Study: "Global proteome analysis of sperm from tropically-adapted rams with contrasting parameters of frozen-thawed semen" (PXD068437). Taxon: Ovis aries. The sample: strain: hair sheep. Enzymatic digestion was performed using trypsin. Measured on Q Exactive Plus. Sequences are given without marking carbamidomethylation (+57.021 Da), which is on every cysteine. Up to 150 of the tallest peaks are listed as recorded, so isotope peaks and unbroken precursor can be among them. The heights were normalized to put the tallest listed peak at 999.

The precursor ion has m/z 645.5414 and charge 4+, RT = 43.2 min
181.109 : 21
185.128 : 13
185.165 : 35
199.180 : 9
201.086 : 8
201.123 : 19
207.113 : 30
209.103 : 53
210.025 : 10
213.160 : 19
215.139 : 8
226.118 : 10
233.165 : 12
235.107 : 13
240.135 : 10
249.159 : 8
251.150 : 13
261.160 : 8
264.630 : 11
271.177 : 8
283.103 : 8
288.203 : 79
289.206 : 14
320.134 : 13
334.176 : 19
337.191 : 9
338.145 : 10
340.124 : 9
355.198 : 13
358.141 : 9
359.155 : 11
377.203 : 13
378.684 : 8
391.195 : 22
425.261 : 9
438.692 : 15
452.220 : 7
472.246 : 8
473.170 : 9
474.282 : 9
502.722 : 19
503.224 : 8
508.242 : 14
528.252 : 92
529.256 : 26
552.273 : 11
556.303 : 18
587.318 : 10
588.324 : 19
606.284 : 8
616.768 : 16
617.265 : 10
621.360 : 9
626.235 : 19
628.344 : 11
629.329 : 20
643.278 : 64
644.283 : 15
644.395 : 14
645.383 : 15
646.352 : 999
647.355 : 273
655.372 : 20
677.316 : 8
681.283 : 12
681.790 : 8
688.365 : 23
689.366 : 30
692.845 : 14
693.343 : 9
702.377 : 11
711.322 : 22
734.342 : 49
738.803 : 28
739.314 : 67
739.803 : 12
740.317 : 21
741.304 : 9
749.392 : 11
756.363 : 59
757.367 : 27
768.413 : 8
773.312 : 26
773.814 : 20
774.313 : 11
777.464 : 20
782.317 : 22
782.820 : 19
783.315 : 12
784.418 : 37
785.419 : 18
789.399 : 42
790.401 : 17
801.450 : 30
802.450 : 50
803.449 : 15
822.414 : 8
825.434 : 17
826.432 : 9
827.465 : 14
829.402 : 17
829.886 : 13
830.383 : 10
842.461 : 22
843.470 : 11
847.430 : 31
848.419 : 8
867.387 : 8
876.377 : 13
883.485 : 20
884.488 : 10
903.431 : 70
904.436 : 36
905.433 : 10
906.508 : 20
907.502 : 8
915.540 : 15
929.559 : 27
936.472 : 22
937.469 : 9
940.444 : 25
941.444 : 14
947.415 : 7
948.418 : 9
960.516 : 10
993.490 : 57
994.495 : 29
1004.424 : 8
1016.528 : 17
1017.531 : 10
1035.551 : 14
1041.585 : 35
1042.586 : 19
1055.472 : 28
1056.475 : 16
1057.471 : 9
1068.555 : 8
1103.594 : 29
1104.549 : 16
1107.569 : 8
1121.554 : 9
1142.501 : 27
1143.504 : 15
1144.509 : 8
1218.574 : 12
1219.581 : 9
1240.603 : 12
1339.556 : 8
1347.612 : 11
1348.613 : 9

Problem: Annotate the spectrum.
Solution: 391.195 y3 +SER; 528.252 y4 +H; 264.630 y4++; 643.278 y5 +D; 756.363 y6 +L; 378.684 y6++; 903.431 y7 +F; 452.220 y7++; 552.273 y9++ +SL; 1218.574 y10 +D; 1347.612 y11 +E; 209.103 b2 +HA; 338.145 b3 +E; 626.235 b6 +ACG; 739.314 b7 +I; 876.377 b8 +H; 438.692 b8++; 947.415 b9 +A; 502.722 b10++ +G; 616.768 b12++ +PM; 681.283 b13++ +E; 738.803 b14++ +D; 782.317 b15++ +S; 320.134 b3-H2O; 773.312 b15-H2O++; 181.109 a2; 711.322 a7; 226.118 int AGP; 340.124 int DHS; 358.141 int PME; 473.170 int PMED; 503.224 b10++ isotope; 529.256 y4 isotope; 617.265 b12++ isotope; 644.283 y5 isotope; 681.790 b13++ isotope; 740.317 b7 isotope; 757.367 y6 isotope; 773.814 b15-H2O++ isotope; 774.313 b15-H2O++ 2nd isotope; 782.820 b15++ isotope; 783.315 b15++ 2nd isotope; 904.436 y7 isotope; 905.433 y7 2nd isotope; 948.418 b9 isotope; 1219.581 y10 isotope; 1348.613 y11 isotope

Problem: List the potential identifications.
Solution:
1) HAEACGIHAGPMEDSLFLDHSER: 0.99